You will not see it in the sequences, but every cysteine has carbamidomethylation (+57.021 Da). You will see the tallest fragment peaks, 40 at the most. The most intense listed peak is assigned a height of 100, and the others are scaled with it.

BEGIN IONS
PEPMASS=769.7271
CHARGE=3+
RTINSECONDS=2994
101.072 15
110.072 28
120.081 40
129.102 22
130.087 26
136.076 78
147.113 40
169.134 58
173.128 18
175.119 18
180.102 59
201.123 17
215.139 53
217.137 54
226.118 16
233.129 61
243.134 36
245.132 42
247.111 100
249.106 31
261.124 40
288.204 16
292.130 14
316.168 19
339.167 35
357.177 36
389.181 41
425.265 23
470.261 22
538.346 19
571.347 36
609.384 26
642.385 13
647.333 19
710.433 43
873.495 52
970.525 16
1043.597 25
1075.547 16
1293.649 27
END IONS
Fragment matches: y1 +R = 175.119, y2 +L = 288.204, y3 +H = 425.265, y4 +L = 538.346, y5 +A = 609.384, y6 +T = 710.433, y7 +Y = 873.495, y9 +GL = 1043.597, b2 +LE = 243.134, a2 = 215.139, int. PYQ = 389.181, imm(Q) = 101.072, imm(H) = 110.072, imm(Y) = 136.076
Leading candidate: LEPYQYLNDQGLYTALHLR
Confidence: 99%
Close rivals: n/a
PTMs: none
Formula: C106H159N27O31
Mass error: -4.4 ppm
Explained intensity: 35%
Bond coverage: 9 of 18
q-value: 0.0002
Observed mass: 2306.159 Da
Stretches of unproven order: L1-E2, P3-Q10, G11-L12

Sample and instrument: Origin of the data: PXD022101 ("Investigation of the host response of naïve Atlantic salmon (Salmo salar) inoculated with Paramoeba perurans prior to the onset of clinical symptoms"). Source species: Salmo salar. Experimental condition: material: blood serum. Proteins were proteolysed with trypsin. Acquired on Q Exactive with HCD.